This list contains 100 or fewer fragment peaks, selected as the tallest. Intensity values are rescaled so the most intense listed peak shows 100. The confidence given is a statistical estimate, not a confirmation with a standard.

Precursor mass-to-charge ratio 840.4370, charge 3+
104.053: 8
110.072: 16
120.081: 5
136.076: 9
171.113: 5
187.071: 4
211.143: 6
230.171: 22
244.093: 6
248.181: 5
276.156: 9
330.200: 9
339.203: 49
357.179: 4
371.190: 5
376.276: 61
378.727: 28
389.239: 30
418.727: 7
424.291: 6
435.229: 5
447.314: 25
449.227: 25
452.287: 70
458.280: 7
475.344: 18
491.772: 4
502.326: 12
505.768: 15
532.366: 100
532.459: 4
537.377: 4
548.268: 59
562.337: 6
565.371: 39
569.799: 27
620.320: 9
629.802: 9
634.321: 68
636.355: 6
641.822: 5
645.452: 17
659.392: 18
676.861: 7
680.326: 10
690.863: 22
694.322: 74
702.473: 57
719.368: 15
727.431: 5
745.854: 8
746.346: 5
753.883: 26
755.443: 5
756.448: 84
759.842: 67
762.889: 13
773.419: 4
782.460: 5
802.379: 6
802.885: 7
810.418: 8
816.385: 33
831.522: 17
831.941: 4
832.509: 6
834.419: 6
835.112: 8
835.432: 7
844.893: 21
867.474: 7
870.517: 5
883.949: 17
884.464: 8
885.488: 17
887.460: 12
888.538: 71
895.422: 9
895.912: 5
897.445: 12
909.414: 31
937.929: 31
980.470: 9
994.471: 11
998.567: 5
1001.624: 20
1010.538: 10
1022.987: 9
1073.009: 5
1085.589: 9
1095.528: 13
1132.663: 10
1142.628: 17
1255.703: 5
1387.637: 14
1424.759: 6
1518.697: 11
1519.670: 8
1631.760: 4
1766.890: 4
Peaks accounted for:
y1 +K(+229.16) 376.276
y2 +V 475.344
y3 +G 532.366
y4 +L 645.452
y5 +G 702.473
y6 +E 831.522
y7 +G 888.538
y8 +L 1001.624
y9 +M 1132.663
y11 +YE 1424.759
b5++ 418.727
b8 +SGD 1095.528
b8++ 548.268
b9++ +Y 629.802
b10 +E 1387.637
b10++ 694.322
b11++ +M 759.842
b12 +L 1631.760
b12++ 816.385
b13++ +G 844.893
b14++ +E 909.414
b15++ +G 937.929
b16++ +L 994.471
b17++ +G 1022.987
y7-H2O 870.517
internal-LG 171.113
internal-GE 187.071
internal-GEG 244.093
internal-LGEG 357.179
imm M 104.053
imm Y 136.076
whole tag 230.171
Rank 1: (+229.16)-RTGYESGDYEMLGEGLGVK(+229.16), 0.99
Modifications: a TMT 6/10/11-plex tag on the N-terminus and a TMT 6/10/11-plex tag on K19 | Error: +4.5 ppm | Intensity explained: 46% | Backbone bonds with an ion: 12 of 18 | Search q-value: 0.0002 | Protein: Dynactin subunit 2 (Dctn2, Q6AYH5) | Measured neutral mass: 2518.289 Da

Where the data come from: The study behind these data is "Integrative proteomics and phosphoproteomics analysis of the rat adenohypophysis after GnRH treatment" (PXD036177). Taxon: Rattus norvegicus. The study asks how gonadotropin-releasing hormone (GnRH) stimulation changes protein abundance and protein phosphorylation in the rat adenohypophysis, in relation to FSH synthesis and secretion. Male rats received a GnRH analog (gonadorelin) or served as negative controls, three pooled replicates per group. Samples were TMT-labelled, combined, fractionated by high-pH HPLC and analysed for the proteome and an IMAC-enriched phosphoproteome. Sample details: material: adenohypophysis; multiplexed conditions: negative control and GnRH (gonadorelin) treated. Proteins were proteolysed with trypsin. Run on Q Exactive HF, fragmented with HCD.